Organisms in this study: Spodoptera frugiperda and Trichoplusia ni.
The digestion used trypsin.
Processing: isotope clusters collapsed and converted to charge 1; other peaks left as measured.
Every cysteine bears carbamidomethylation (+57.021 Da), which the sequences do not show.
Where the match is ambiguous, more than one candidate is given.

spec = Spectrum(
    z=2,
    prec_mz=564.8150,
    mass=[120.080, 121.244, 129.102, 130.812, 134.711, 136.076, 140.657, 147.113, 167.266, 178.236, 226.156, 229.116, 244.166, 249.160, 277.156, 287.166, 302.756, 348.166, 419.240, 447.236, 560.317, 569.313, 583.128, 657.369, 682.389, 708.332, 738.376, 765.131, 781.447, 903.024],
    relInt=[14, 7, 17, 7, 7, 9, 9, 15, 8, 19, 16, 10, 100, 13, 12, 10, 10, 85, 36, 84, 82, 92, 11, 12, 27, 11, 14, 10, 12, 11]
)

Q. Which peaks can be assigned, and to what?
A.
y2	244.166
y5	569.313
b3	348.166
b4	447.236
b5	560.317
a4	419.240
y6	682.389
y1-H2O	129.102
y2-H2O	226.156
y1	147.113
b6	657.369

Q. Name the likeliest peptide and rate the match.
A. [Gln->pyro-Glu]-QVHVLPPMPK 99%